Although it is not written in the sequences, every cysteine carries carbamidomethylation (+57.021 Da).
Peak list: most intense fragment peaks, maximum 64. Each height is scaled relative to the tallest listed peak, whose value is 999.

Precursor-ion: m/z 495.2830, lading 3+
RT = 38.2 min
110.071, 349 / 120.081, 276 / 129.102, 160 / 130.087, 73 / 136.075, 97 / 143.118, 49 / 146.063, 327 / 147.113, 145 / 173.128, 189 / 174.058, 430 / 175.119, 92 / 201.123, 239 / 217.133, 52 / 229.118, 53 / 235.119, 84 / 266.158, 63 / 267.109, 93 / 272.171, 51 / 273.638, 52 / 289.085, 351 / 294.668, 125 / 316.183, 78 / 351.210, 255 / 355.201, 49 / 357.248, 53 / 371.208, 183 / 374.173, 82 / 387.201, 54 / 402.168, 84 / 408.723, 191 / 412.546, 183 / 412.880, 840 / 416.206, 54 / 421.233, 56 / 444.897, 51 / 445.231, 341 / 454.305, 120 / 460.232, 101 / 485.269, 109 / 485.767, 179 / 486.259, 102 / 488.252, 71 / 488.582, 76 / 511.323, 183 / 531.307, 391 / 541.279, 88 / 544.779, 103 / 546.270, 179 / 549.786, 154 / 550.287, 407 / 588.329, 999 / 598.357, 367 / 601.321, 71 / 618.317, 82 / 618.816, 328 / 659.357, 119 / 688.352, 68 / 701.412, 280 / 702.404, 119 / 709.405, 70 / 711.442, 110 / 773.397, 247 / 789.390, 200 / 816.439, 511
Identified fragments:
y1-18: 129.10
y1-17: 130.09
y1: 147.11
b4(2+): 273.64
y3: 357.25
b6(2+): 387.20
y4: 454.31
y5: 511.32
b4: 546.27
y6: 598.36
b5: 659.36
y7: 711.44
b6: 773.40
Candidates:
1) LREM[Oxidation]LNISGPPLK (90%)
Modifications: oxidation on M4
Elemental formula: C65H114N18O19S
Theoretical neutral mass: 1482.8228 Da
Mass error: +2.9 ppm
Matched intensity: 16%
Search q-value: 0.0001
Protein's organism: Mus musculus
Precursor neutral mass: 1482.827 Da
Stretches of unproven order: L1-M4, P11-L12

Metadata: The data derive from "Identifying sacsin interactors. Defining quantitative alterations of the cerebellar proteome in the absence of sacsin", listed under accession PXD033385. The study covers Homo sapiens and Mus musculus. Sample details: strain: C57BL/6; material: cerebellum; genotype: Sacs knockout; extract: whole tissue lysate (8 M urea); method: Orbitrap Exploris 480. The peptides result from digestion with trypsin. Peptides were fragmented with HCD.